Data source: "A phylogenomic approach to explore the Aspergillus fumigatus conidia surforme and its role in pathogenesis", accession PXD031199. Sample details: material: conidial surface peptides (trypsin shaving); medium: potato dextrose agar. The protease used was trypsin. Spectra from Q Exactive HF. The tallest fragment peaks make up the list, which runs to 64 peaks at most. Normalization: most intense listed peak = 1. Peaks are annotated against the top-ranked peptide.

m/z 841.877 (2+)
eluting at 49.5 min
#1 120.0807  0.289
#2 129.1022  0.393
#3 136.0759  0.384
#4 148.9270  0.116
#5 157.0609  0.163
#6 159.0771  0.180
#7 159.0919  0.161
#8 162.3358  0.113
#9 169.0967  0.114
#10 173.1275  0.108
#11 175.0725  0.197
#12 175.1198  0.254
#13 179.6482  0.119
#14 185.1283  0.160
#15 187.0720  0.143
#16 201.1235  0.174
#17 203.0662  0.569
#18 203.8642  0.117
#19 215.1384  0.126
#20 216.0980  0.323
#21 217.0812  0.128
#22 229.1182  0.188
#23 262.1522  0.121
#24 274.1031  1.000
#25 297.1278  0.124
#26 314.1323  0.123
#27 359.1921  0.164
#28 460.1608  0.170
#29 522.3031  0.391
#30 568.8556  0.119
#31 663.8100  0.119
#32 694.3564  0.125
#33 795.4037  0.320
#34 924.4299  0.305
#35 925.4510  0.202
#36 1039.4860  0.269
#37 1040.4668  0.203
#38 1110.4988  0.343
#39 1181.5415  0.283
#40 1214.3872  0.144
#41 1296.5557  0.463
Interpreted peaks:
  175.1198 y1
  262.1522 y2
  522.3031 y4
  694.3564 y6
  795.4037 y7
  924.4299 y8
  1039.4860 y9
  1110.4988 y10
  1181.5415 y11
  1296.5557 y12
  203.0662 b2
  274.1031 b3
  175.0725 a2
  159.0771 TG internal
  185.1283 AI internal
  187.0720 DA internal
  201.1235 ID-CO internal
  229.1182 ID internal
  120.0807 immonium F
Proposed peptide: SDAIDAADETGDLFSR, good / SDAIDAADESADLFSR, speculative
Another sequence also explains some of the peaks.
Modifications: none; Chemical formula: C69H107N19O30; Monoisotopic mass: 1681.7431 Da; Cleavages seen: 12 of 15; Precursor neutral mass: 1681.739 Da; Residues the ladder does not order: S1-D2, G11-D12, L13-F14